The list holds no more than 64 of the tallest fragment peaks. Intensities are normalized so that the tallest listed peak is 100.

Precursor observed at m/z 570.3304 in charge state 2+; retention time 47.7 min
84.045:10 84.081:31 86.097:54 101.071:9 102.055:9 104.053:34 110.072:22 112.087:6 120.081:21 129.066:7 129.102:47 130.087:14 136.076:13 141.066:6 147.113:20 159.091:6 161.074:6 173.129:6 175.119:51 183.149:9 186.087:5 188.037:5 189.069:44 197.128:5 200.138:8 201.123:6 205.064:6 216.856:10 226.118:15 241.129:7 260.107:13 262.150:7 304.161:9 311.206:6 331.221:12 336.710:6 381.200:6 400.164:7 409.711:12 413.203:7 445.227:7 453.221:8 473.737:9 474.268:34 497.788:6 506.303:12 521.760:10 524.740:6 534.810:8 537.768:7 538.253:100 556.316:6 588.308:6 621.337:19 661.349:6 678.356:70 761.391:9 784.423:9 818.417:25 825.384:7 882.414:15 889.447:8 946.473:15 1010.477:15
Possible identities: {"AGPLEVLERR": "confident, 99%"}
Modifications: none | Chemical formula: C49H86N16O15 | Calculated monoisotopic mass: 1138.6459 Da | Mass error: +0.3 ppm | Explained intensity: 26% | Backbone bonds with an ion: 6 of 9 | Protein match: Phostensin (Ppp1r18, Q8BQ30) | Residues: 115-124 | Species: Mus musculus | Neutral mass: 1138.646 Da
Peak identities: 84.05 (E-H2O immonium), 86.10 (L/I immonium), 101.07 (a2), 102.06 (E immonium), 112.09 (R-NH3 immonium), 129.07 (b2), 175.12 (y1), 226.12 (b3), 331.22 (y2), 336.71 (y5^2), 474.27 (b9-H2O^2), 497.79 (y8-NH3^2), 506.30 (y8^2), 534.81 (y9^2), 556.32 (y4-NH3), 784.42 (y6-NH3)
Apparently also in the isolation window: MGAGM[Oxidation]GFGLER, charge 2, m/z 571.26; its peaks: 189.07 (b2), 260.11 (b3), 304.16 (y2), 621.34 (y5), 678.36 (y6), 882.41 (y8), 1010.48 (y10)

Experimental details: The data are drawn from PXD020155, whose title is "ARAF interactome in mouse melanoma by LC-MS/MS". The sample material stems from Mus musculus. The sample: strain: NRAS-mutated mouse melanoma cells; material: cultured melanoma cells; medium: HAM F-12 with 10% fetal bovine serum; extract: anti-ARAF immunoprecipitation, on-bead tryptic digest. Proteolytic enzyme: trypsin. The measurements used Q Exactive HF-X as the mass spectrometer and HCD for fragmentation.